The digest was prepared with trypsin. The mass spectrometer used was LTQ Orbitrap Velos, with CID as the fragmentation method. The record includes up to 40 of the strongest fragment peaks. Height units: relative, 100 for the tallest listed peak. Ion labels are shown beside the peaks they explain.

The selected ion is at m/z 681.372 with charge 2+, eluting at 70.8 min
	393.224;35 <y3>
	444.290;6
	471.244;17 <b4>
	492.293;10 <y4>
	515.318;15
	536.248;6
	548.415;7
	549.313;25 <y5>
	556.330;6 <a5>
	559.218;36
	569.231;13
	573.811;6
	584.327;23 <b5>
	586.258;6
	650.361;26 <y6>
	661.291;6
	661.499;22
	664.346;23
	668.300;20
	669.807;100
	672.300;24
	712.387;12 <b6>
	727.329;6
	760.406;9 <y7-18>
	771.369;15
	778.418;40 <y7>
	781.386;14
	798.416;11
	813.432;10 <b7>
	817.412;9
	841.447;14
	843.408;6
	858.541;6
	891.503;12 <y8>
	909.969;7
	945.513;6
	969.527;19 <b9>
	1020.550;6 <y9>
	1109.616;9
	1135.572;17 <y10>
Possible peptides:
1. ILDEIQTGVFAR (99%)
Mods: none | Molecular formula: C61H100N16O19 | Calculated mass: 1360.7351 Da | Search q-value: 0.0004 | Order taken from the database: F10-R12